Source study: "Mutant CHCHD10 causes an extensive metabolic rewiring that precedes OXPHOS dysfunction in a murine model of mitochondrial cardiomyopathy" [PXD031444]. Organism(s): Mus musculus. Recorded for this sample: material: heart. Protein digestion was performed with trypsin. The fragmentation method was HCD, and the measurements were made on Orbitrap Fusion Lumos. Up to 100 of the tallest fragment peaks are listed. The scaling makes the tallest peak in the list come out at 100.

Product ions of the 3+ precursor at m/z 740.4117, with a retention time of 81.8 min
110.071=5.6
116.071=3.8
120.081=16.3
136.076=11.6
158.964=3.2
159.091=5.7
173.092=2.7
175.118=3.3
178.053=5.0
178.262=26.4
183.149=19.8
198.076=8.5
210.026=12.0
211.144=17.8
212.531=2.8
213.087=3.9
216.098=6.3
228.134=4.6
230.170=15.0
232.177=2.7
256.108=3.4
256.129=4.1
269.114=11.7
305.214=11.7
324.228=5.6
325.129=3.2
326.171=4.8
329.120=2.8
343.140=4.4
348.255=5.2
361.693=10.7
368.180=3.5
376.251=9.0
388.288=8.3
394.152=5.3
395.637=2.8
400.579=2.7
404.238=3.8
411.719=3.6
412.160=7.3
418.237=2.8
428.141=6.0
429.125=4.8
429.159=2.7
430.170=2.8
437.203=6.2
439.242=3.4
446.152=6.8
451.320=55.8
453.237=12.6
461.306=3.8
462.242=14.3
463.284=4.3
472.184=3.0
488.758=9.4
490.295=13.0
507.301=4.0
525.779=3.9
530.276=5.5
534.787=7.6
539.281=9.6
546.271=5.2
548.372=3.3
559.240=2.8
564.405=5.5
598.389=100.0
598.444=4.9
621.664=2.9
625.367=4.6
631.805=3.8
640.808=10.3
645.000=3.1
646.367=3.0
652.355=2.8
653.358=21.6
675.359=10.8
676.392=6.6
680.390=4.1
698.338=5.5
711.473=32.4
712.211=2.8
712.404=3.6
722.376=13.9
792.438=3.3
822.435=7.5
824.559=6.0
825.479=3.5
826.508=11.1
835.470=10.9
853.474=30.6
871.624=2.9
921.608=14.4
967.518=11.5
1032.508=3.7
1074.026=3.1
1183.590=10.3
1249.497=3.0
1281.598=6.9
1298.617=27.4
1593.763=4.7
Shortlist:
- [TMTpro]-ANYSLNTDDPLIFK[TMTpro] (confident, 99%)
Elemental formula: C89[13C]14H161N19[15N]4O30
Calculated monoisotopic mass: 2218.2131 Da
Cleavages seen: 11 of 13
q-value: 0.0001
Species: Mus musculus
Neutral mass: 2218.213 Da
Peak identities: 598.389 is y2, 451.320 is y1, 711.473 is y3, 853.474 is b5, 1298.617 is b9, 653.358 is b3, 183.149 is internal-PL-28, 211.144 is internal-PL, 120.081 is imm. F, 921.608 is y5, 722.376 is b4-18, 490.295 is b2, 305.214 is tag ion, 136.076 is imm. Y, 967.518 is b6, 835.470 is b5-18, 1183.590 is b8, 376.251 is b1, 1281.598 is b9-17, 446.152 is internal-NTDD, 216.098 is internal-NT, 824.559 is y4, 324.228 is internal-PLI, 348.255 is a1, 326.171 is internal-DPL, 228.134 is internal-LN, 625.367 is a3, 213.087 is internal-DP, 461.306 is y5^2+, 825.479 is a5, 429.159 is internal-TDDP